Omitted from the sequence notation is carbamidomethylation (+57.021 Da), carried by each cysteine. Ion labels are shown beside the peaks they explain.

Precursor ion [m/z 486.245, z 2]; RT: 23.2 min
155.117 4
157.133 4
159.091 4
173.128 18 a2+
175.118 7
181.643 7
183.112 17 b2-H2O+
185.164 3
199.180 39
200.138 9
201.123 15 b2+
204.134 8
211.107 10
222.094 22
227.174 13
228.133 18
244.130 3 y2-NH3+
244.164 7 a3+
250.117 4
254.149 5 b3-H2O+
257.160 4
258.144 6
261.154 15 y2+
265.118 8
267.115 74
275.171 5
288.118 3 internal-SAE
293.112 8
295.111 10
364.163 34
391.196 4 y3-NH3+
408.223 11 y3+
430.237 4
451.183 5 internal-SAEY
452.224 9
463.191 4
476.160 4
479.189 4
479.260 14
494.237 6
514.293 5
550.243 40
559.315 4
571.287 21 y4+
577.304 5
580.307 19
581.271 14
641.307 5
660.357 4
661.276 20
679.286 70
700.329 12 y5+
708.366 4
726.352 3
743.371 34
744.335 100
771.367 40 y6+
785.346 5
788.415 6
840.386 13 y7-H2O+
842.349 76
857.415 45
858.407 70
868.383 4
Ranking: {"LSAEYFNK": "very high, 99%"}
Modified residues: none
Monoisotopic mass: 970.4760 Da
Explained intensity: 18%
Bond coverage: 5 of 7
Taxon: Saccharomyces cerevisiae
Neutral mass: 970.475 Da

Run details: Species sampled: Saccharomyces cerevisiae. Sample conditions: strain: BY4741; material: isolated vacuoles; genotype: vps35 deletion; time: stationary phase. Proteolysis: trypsin. Fragment spectra were generated by HCD and measured on Orbitrap Eclipse.